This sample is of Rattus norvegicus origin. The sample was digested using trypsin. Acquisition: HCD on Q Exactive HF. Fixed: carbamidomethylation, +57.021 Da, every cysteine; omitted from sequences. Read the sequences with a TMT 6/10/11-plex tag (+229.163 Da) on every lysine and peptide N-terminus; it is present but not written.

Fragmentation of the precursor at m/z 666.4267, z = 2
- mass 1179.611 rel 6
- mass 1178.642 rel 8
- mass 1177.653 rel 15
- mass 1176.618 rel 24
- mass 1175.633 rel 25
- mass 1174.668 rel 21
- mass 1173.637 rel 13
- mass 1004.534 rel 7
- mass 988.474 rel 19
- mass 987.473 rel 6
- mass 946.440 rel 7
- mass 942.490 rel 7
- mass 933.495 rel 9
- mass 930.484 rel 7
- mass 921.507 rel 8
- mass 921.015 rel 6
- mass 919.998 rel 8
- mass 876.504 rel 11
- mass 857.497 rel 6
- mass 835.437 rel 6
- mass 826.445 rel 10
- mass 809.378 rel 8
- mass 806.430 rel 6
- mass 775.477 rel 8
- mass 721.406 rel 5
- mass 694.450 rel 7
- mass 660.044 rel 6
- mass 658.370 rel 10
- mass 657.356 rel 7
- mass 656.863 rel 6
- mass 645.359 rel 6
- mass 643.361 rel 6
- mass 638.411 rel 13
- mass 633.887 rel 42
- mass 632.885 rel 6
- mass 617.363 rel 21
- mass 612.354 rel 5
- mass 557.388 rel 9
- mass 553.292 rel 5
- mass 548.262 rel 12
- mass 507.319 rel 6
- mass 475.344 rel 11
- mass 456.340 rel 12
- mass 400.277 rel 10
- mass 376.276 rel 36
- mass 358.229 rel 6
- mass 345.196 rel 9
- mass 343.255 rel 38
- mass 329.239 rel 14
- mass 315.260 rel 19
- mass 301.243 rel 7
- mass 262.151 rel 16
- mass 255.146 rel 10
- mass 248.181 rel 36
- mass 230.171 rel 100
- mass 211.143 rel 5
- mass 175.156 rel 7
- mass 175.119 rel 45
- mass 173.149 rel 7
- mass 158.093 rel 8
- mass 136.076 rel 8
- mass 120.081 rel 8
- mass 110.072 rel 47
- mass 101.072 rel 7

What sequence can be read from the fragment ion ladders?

With a charge of 2+, the precursor at m/z 666.4267 amounts to 1330.839 Da as a neutral molecule.

Take water plus a proton (19.018) as the start and read the y series from the C-terminus:
y1 376.276: +357.258 = K(+229.16)
y2 475.344: +99.068 = V
y3 638.411: +163.067 = Y
y4 775.477: +137.066 = H
Last y ion to MH+: 556.37 = a stretch that the mass alone does not identify

The b ions, taken from the N-terminus, build up from a proton (1.007):
b1 343.255: +342.248 = L/I with the terminal +229.16
b2 456.340: +113.085 = L/I
b3 557.388: +101.048 = T
b4 694.450: +137.062 = H
Final b -> MH+ less water: 619.39 = a stretch that the mass alone does not identify

The match is the peptide LLTHYVK. Its calculated mass is 1330.838 Da. These steps cannot tell L from I.

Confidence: 0.99
Fragment annotation: {"immonium H": 110.072, "immonium Y": 136.076, "whole tag": 230.171, "a1": 315.260, "b1": 343.255, "y1": 376.276, "b2": 456.340, "y2": 475.344, "b3": 557.388, "y3": 638.411, "b4": 694.450, "y4": 775.477, "y5": 876.504}